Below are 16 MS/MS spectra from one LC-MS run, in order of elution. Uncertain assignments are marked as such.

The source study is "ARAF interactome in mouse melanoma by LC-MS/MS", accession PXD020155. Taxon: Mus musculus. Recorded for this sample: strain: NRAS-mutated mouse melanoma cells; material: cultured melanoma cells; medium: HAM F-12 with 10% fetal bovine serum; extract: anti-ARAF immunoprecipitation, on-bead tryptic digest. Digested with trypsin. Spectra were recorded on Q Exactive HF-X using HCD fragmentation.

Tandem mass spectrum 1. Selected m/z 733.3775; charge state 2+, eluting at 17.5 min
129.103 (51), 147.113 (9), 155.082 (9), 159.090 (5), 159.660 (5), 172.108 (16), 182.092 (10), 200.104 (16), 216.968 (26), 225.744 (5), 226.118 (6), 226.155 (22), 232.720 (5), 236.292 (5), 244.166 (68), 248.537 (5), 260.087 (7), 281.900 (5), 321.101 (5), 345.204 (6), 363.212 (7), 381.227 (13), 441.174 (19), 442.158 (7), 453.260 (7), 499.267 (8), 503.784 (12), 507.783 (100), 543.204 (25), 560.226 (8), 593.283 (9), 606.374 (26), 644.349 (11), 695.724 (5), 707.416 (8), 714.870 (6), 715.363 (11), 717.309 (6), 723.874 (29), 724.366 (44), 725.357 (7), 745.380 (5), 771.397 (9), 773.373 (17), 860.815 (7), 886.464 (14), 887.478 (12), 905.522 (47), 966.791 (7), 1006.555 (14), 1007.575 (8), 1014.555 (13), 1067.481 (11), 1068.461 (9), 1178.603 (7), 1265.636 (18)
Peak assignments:
y1-H2O 129.103
y1 147.113
a2 172.108
b2-H2O 182.092
b2 200.104
y2-H2O 226.155
y2 244.166
internal SGD 260.087
y3-H2O 363.212
y3 381.227
b5-H2O 441.174
b5-NH3 442.158
y8^2+ 453.260
y9^2+ 503.784
b6-NH3 543.204
b6 560.226
y5 606.374
y6 707.416
p-H2O^2+ 723.874
p-NH3^2+ 724.366
y8 905.522
y9 1006.555
b11-NH3 1067.481
y11 1178.603
y12 1265.636
Interpretation: QASGDTPTTPKHPK picked at isotope +1 [0.99]
Monoisotopic mass: 1463.7369 Da | Cleavages seen: 9 of 13

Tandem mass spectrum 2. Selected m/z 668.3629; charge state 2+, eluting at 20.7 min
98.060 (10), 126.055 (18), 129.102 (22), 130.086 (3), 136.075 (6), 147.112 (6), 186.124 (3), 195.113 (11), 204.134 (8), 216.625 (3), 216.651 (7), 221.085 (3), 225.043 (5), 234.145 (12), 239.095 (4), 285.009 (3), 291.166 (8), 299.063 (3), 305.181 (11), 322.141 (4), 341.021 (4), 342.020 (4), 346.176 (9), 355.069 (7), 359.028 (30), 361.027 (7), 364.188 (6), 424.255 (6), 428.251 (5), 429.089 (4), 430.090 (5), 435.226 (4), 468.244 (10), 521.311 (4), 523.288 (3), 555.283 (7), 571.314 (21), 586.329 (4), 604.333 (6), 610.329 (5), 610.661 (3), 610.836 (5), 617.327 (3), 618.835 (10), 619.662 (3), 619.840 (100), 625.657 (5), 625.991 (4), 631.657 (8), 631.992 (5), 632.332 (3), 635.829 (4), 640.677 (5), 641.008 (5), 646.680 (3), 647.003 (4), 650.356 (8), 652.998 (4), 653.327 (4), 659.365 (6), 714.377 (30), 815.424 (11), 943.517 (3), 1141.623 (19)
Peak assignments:
y1-H2O 129.102
y1-NH3 130.086
y1 147.112
y2-H2O 186.124
b2 195.113
y2 204.134
y3 291.166
internal PPTK 424.255
internal PTKT 428.251
b5 521.311
b11^2+ 523.288
y12^2+ 571.314
y13-H2O^2+ 610.836
y7 617.327
y13^2+ 619.840
p-H2O^2+ 659.365
y8 714.377
y9 815.424
y10 943.517
y12 1141.623
Interpretation: PPPTKTPPASASGK [0.90]
Monoisotopic mass: 1334.7194 Da | Mass error: -6.1 ppm | Cleavages seen: 9 of 13 | Cleavage: one end was not made by the enzyme

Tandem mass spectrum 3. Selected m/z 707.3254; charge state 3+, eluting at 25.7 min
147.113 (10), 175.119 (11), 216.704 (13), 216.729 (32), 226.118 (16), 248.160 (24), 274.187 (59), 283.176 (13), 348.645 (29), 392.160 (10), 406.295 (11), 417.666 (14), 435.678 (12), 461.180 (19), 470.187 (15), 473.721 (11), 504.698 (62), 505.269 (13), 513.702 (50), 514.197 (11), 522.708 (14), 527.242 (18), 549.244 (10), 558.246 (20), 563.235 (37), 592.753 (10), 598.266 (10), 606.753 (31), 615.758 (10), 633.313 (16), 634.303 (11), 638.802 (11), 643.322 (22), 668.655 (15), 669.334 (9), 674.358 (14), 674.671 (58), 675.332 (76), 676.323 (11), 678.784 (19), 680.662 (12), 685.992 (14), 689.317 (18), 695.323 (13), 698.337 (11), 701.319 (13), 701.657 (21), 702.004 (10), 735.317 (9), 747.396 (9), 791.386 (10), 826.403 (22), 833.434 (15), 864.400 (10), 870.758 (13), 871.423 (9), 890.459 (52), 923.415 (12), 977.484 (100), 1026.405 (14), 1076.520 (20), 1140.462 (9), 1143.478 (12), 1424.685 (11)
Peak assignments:
y1 147.113
y2 248.160
b5^2+ 348.645
b6^2+ 392.160
b7^2+ 435.678
b8-H2O^2+ 470.187
b9-H3PO4^2+ 473.721
b9-H2O^2+ 513.702
b9-NH3^2+ 514.197
b9^2+ 522.708
b11-H2O^2+ 606.753
b11^2+ 615.758
y5 633.313
b13-H3PO4^2+ 638.802
y13^2+ 669.334
p-H3PO4^3+ 674.671
b13-H2O^2+ 678.784
p-H2O^3+ 701.319
p-NH3^3+ 701.657
b14-H2O^2+ 735.317
y7 833.434
y8 890.459
y9 977.484
b9-H2O 1026.405
b10 1143.478
y14 1424.685
Interpretation: RRS(+79.97)TDSSSSVSGSLQQETK [0.70]; RRST(+79.97)DSSSSVSGSLQQETK [0.20]

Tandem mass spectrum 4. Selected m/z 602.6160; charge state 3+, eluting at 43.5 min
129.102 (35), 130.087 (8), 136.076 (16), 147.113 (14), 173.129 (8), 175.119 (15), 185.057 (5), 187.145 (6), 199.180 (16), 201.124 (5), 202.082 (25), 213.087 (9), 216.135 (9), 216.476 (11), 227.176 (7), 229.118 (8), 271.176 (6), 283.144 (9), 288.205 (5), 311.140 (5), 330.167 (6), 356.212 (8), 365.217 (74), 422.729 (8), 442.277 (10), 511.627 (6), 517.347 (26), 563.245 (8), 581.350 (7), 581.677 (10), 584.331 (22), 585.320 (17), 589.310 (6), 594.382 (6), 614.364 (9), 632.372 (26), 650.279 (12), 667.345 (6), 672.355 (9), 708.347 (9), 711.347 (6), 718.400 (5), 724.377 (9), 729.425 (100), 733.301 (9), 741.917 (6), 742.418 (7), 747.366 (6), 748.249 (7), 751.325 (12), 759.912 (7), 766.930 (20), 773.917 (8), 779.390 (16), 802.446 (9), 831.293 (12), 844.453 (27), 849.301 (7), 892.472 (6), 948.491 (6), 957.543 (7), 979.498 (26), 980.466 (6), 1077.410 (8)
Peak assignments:
y1-H2O 129.102
y1-NH3 130.087
Y immonium 136.076
y1 147.113
internal LD-CO 201.124
internal DP 213.087
b2 216.135
internal LD 229.118
internal TLD 330.167
y6-H2O^2+ 356.212
y6^2+ 365.217
y7^2+ 422.729
y4 517.347
y5-H2O 614.364
y5 632.372
b6-H3PO4 650.279
y6 729.425
b6 748.249
b7-H3PO4 751.325
b7-H2O 831.293
y7 844.453
b7 849.301
y8 957.543
b9 1077.410
Interpretation: SKS(+79.97)DSYTLDPDTLRK [0.55]; SKSDS(+79.97)YTLDPDTLRK [0.30]; S(+79.97)KSDSYTLDPDTLRK [0.05]

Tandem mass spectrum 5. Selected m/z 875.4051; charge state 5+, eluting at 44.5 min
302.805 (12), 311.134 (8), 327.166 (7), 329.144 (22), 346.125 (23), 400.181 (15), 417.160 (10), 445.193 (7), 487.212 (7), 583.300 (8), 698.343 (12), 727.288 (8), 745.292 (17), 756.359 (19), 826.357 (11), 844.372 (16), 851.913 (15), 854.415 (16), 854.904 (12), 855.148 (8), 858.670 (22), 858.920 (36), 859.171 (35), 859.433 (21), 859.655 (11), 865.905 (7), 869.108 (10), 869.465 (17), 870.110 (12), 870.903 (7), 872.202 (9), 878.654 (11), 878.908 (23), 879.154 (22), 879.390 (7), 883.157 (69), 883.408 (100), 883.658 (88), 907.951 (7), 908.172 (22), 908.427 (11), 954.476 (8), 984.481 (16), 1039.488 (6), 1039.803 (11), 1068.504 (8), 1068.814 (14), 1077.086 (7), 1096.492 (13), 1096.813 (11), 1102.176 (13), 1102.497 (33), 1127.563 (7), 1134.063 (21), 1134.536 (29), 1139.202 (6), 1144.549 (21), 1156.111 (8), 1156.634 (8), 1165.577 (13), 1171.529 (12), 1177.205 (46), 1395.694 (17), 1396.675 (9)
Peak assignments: none made
Interpretation: unknown

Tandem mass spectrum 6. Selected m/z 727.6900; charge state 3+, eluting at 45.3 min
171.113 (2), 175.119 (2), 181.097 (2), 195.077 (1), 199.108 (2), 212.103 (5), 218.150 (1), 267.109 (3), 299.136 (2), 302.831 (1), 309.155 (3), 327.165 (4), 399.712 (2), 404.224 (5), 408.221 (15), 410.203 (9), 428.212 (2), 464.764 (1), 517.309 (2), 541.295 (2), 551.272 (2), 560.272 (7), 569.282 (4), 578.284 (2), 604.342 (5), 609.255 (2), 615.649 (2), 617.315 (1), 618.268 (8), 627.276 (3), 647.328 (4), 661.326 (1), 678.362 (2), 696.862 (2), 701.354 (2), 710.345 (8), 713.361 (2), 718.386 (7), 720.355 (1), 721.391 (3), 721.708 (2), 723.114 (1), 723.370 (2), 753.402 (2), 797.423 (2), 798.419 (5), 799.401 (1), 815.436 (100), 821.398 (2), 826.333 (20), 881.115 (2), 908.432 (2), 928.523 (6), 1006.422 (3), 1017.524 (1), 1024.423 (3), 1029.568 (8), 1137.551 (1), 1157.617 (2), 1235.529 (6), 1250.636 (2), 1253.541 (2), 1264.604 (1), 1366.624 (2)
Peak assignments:
y1 175.119
b2-NH3 199.108
internal PN 212.103
internal PNS 299.136
internal PTQ-H2O 309.155
internal PTQ 327.165
y7-NH3^2+ 399.712
y3 404.224
y7^2+ 408.221
internal PTQT 428.212
y8^2+ 464.764
y4 517.309
internal PTQTL 541.295
b6-H3PO4 560.272
b12-H3PO4^2+ 578.284
y5 604.342
b12-H2O^2+ 618.268
b12^2+ 627.276
y12^2+ 678.362
y6-NH3 701.354
y6 718.386
y14-H2O^2+ 753.402
y7-H2O 797.423
y7 815.436
b8 826.333
y8 928.523
b10-H2O 1006.422
y9 1029.568
y10 1157.617
b12-H2O 1235.529
b12 1253.541
b13 1366.624
Interpretation: KSTSSS(+79.97)PAPTQTLPNSITQR [0.65]; KSTSS(+79.97)SPAPTQTLPNSITQR [0.15]; KSTS(+79.97)SSPAPTQTLPNSITQR [0.10]

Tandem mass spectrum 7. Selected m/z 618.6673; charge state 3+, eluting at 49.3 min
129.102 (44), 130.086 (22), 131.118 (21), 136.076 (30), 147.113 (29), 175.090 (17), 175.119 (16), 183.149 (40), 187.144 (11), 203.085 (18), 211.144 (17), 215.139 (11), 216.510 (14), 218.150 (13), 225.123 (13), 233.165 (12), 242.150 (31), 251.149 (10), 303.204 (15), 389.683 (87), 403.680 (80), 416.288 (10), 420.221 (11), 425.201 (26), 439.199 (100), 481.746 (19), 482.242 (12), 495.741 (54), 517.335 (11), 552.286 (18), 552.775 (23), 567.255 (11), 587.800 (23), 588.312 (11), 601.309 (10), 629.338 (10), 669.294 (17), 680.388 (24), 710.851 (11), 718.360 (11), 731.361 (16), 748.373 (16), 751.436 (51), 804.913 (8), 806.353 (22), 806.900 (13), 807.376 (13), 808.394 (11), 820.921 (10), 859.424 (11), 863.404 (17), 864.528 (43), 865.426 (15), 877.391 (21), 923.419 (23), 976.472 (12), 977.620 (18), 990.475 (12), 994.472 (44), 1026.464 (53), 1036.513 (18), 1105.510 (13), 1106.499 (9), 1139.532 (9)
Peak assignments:
y1-H2O 129.102
y1-NH3 130.086
Y immonium 136.076
y1 147.113
internal TL-CO 187.144
internal TL 215.139
y3 303.204
b7^2+ 403.680
y4 416.288
b8^2+ 439.199
b9^2+ 495.741
y5 517.335
b10^2+ 552.286
b11^2+ 587.800
b6 669.294
b13-H2O^2+ 710.851
y7 751.436
b15^2+ 804.913
b7 806.353
y8 864.528
b8 877.391
b9 990.475
Interpretation: N(-17.03)GQTREHALLAYTLGVK [0.45]; NGQ(-17.03)TREHALLAYTLGVK [0.25]

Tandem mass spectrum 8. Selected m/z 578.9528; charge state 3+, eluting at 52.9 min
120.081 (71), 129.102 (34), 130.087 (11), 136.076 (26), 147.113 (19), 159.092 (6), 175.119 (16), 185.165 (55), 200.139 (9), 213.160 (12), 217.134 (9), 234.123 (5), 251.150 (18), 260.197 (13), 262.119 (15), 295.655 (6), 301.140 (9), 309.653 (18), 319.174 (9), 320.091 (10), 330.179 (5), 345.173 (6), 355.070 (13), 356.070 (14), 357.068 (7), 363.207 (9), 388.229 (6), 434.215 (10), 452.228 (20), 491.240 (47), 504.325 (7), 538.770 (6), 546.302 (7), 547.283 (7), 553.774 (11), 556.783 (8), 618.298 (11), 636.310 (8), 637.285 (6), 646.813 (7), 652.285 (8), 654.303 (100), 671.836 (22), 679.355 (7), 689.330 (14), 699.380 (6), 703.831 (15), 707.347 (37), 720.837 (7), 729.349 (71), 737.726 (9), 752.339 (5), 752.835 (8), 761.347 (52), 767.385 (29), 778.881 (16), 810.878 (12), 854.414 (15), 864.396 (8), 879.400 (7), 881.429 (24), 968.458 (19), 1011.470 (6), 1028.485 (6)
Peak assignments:
W immonium 159.092
y1 175.119
a2 185.165
b2 213.160
y3 319.174
y5 546.302
y10^2+ 553.774
y11^2+ 646.813
y12-CH4SO^2+ 671.836
y12^2+ 703.831
y13-CH4SO^2+ 729.349
y13-H2O^2+ 752.339
y13-NH3^2+ 752.835
y13^2+ 761.347
y14-CH4SO^2+ 778.881
y14^2+ 810.878
y8 879.400
Interpretation: LVDNWARDAM(+15.99)NLSGR picked at isotope +1 [0.99]
Monoisotopic mass: 1732.8315 Da | Cleavages seen: 9 of 14

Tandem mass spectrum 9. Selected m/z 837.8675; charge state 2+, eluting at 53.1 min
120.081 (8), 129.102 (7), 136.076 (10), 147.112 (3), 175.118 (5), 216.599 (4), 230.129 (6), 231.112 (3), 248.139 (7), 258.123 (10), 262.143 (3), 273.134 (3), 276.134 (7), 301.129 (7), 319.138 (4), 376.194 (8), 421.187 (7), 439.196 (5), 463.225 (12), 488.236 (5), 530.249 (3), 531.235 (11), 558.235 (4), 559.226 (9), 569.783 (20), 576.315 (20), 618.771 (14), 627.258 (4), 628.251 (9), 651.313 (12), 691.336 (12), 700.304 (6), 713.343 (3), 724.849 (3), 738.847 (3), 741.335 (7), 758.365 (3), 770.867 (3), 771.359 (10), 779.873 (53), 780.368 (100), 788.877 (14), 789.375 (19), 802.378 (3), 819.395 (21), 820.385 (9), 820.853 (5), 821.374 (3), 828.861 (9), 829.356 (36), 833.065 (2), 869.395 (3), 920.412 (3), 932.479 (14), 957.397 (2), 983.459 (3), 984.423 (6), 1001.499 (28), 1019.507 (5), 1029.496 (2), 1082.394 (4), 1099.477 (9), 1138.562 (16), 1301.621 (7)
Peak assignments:
F immonium 120.081
Y immonium 136.076
y1 175.118
a2 248.139
b2-H2O 258.123
internal YH-CO 273.134
b2 276.134
internal YH 301.129
y4 376.194
b3-H2O 421.187
b3 439.196
y5 463.225
b4-NH3 559.226
y11-H3PO4^2+ 569.783
y6 576.315
y11^2+ 618.771
y12-H3PO4^2+ 651.313
y7 691.336
y12^2+ 700.304
y13-H3PO4^2+ 724.849
b6-H3PO4 758.365
p-H3PO4^2+ 788.877
p-H3PO4^2+ isotope 789.375
y8 819.395
p-H2O^2+ 828.861
p-NH3^2+ 829.356
y9 932.479
y10-H3PO4 1001.499
b8-NH3 1082.394
y10 1099.477
y11-H3PO4 1138.562
y12-H3PO4 1301.621
Interpretation: QFYHS(+79.97)IQDLSGGSR [0.99]
Monoisotopic mass: 1673.7199 Da | Mass error: +0.3 ppm | Cleavages seen: 10 of 13

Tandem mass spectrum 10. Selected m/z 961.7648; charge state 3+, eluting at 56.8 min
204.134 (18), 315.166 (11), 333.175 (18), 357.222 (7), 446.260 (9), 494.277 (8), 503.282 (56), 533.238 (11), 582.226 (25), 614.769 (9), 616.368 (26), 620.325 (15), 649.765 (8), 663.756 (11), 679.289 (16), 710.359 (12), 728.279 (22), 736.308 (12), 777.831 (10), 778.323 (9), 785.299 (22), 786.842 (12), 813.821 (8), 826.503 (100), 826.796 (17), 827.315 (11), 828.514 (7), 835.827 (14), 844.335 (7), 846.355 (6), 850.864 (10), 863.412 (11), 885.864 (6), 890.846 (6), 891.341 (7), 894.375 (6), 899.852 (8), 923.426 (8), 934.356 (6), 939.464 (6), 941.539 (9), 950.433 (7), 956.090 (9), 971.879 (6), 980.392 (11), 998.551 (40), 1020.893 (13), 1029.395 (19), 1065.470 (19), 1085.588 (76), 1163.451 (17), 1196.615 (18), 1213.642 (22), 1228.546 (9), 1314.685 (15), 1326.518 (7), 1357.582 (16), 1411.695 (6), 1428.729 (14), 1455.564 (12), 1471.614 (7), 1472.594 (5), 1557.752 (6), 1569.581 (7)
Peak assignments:
y2 204.134
y3-H2O 315.166
y3 333.175
b3 357.222
y4 446.260
b4 494.277
y5 503.282
b11-H3PO4^2+ 533.238
b11^2+ 582.226
b12-H3PO4^2+ 614.769
y6 616.368
b6-H3PO4 620.325
b12^2+ 663.756
b13-H3PO4^2+ 679.289
b13^2+ 728.279
b14-H3PO4^2+ 736.308
b14^2+ 785.299
b15-H3PO4^2+ 786.842
y8 826.503
b15-NH3^2+ 827.315
b15^2+ 835.827
b8 846.355
b16-H3PO4^2+ 850.864
b9-H3PO4 863.412
b16-H2O^2+ 890.846
b16-NH3^2+ 891.341
b17-H3PO4^2+ 894.375
b16^2+ 899.852
b17-H2O^2+ 934.356
y9 941.539
b10-H3PO4 950.433
p-NH3^3+ 956.090
b18^2+ 971.879
b19-H3PO4^2+ 980.392
y10 998.551
b19-NH3^2+ 1020.893
b19^2+ 1029.395
b11-H3PO4 1065.470
y11 1085.588
b11 1163.451
y12-NH3 1196.615
y12 1213.642
b12-H3PO4 1228.546
y13 1314.685
b12 1326.518
b13-H3PO4 1357.582
y14-NH3 1411.695
y14 1428.729
b13 1455.564
b14-H3PO4 1471.614
y15 1557.752
b14 1569.581
Interpretation: LSRHGS(+79.97)GADSDYENTQSGDPLLGLEGK [0.85]; LS(+79.97)RHGSGADSDYENTQSGDPLLGLEGK [0.05]
Monoisotopic mass: 2882.2720 Da | Mass error: +0.2 ppm | Cleavages seen: 17 of 26

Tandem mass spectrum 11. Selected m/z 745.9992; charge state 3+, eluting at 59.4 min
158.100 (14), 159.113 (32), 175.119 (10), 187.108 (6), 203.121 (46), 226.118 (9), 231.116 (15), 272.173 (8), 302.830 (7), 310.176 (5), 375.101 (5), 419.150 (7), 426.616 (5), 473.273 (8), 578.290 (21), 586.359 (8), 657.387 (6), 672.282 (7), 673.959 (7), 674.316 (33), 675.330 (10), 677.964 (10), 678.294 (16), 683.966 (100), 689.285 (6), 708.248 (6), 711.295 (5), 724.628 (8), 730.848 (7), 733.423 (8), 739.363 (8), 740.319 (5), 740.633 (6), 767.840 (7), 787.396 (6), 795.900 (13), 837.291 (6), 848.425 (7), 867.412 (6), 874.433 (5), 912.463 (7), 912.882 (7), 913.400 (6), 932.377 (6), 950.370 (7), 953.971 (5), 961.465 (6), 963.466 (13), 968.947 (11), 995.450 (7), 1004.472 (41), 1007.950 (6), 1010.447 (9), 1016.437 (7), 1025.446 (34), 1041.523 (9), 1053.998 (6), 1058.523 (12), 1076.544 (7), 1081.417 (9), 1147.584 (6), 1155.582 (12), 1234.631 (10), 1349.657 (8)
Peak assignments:
a2 159.113
y1 175.119
b2 187.108
y11^2+ 578.290
y6 674.316
y18^3+ 683.966
b6 708.248
p-NH3^3+ 740.319
y7 787.396
b7 837.291
y8 874.433
y16^2+ 912.882
b8-H2O 932.377
b8 950.370
y9 961.465
y18-H2O^2+ 1016.437
y18^2+ 1025.446
y10 1058.523
b9 1081.417
y11 1155.582
Interpretation: SVPQEEEIMPPSSLPSNNSR and a calcium ion in place of two protons (+37.947 Da), position not fixed by the fragments [0.90]

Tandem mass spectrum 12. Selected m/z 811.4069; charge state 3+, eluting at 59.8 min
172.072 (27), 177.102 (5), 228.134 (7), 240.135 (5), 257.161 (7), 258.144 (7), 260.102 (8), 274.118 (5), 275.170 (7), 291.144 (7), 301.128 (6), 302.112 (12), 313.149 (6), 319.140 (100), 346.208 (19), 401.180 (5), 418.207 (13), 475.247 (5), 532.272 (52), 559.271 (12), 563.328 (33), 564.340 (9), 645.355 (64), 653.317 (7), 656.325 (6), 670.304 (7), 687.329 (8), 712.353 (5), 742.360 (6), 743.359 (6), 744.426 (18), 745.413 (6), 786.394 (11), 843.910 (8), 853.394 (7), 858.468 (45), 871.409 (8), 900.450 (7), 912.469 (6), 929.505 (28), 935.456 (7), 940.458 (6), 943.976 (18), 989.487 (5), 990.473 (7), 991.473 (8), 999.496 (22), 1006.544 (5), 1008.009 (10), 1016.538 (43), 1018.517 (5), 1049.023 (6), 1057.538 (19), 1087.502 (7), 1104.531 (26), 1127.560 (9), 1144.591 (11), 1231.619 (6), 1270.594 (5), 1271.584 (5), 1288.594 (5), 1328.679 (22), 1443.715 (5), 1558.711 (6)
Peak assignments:
b2 172.072
internal VQ 228.134
y2-H2O 257.161
y2-NH3 258.144
y2 275.170
a3 291.144
b3-H2O 301.128
b3-NH3 302.112
internal PSQ 313.149
b3 319.140
y3 346.208
b4-NH3 401.180
b4 418.207
y4 475.247
y5 532.272
y6 645.355
y13-NH3^2+ 656.325
b14-H2O^2+ 743.359
y7 744.426
y16^2+ 843.910
y8 858.468
y17^2+ 900.450
y9-NH3 912.469
y9 929.505
y18-NH3^2+ 935.456
y18^2+ 943.976
y19^2+ 1008.009
y10 1016.538
y20-NH3^2+ 1049.023
y20^2+ 1057.538
b10-NH3 1087.502
b10 1104.531
y11-NH3 1127.560
y11 1144.591
y12 1231.619
b12-H2O 1270.594
b12-NH3 1271.584
y13 1328.679
y14 1443.715
Interpretation: NGFVQSLKDDPSQSANVLGEAQK [0.75]

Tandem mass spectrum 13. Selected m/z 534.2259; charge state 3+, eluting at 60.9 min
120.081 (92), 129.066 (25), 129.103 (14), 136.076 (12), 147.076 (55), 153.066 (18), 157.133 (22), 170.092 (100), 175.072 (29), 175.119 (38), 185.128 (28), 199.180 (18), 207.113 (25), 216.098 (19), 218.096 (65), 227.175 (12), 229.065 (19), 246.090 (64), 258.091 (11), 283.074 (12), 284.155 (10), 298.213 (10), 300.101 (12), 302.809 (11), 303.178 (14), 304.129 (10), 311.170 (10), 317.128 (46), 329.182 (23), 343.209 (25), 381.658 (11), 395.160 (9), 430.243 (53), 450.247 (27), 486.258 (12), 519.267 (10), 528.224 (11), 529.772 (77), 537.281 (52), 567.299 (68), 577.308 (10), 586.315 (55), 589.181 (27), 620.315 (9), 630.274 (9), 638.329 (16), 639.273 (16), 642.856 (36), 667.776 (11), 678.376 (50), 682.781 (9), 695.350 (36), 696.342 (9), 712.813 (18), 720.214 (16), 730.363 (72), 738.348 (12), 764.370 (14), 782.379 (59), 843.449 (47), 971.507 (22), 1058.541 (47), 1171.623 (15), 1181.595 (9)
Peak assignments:
F immonium 120.081
a2 147.076
b2 175.072
y1 175.119
y2 303.178
b3-H2O 304.129
y3 450.247
y4-H2O 519.267
p-H2O^3+ 528.224
y4 537.281
b5 589.181
y5-H2O 620.315
y5 638.329
y6 695.350
b6 720.214
y7-H2O 764.370
y7 782.379
Interpretation: SSFDQMVSGTSFQR plus an aluminium ion in place of three protons (+23.958 Da), site not determined [0.90]

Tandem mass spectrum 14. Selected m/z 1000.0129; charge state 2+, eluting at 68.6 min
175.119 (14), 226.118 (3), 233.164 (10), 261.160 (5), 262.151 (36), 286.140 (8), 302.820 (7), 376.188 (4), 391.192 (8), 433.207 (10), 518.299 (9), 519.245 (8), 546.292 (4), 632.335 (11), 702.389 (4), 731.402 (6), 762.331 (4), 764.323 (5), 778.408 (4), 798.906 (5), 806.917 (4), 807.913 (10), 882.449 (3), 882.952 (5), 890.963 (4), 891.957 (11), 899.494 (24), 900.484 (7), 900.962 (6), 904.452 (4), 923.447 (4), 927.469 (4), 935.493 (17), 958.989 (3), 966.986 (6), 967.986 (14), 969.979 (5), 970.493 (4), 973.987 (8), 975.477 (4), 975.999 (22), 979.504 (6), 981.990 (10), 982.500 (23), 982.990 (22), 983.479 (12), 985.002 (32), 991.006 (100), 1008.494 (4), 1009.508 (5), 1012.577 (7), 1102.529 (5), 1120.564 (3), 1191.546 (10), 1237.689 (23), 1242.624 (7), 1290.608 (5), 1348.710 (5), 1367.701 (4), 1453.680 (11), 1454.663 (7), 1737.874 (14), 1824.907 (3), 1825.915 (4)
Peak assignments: none made
Interpretation: no peptide assigned

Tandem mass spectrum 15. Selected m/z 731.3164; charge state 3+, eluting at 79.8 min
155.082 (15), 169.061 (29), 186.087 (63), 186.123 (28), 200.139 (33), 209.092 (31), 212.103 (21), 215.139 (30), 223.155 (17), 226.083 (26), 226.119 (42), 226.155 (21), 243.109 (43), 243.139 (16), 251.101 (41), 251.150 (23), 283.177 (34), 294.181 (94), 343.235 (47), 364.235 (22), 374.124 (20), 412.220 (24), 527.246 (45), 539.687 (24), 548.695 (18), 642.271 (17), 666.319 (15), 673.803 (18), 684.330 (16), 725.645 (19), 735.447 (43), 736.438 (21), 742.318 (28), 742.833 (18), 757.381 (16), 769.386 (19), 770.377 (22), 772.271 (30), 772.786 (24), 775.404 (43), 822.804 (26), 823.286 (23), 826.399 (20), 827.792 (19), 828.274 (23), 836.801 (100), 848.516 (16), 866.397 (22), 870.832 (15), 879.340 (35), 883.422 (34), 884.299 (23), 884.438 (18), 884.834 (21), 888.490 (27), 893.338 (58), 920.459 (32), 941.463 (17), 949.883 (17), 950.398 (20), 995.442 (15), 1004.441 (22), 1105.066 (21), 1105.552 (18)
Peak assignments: none made
Interpretation: none found

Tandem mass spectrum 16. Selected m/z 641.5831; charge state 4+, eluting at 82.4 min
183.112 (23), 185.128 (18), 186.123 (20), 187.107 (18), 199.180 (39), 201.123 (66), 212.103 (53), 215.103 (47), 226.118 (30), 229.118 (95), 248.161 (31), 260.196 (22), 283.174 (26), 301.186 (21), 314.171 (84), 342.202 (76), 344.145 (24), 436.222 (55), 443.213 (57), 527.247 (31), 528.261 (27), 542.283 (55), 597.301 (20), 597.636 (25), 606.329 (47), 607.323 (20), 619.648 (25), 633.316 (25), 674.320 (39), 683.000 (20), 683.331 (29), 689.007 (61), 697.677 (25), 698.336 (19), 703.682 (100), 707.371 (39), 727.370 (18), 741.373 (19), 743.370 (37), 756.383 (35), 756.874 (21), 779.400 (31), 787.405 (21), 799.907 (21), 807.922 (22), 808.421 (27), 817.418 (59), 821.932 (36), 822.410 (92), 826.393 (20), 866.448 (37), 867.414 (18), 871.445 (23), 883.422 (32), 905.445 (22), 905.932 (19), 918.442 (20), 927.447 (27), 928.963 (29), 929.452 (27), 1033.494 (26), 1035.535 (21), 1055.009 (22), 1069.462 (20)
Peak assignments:
a2 201.123
b2 229.118
y2 248.161
b3 342.202
y4 436.222
y6 606.329
y17^3+ 633.316
y19^3+ 703.682
y7 707.371
y20^3+ 741.373
b13-H2O^2+ 756.383
b13-NH3^2+ 756.874
y22^3+ 817.418
b14^2+ 821.932
y8 822.410
b15^2+ 871.445
b16^2+ 928.963
y19^2+ 1055.009
Interpretation: IDIIPNPQERTLTLVDTGIGMTK and a calcium ion in place of two protons (+37.947 Da), position not fixed by the fragments [0.90]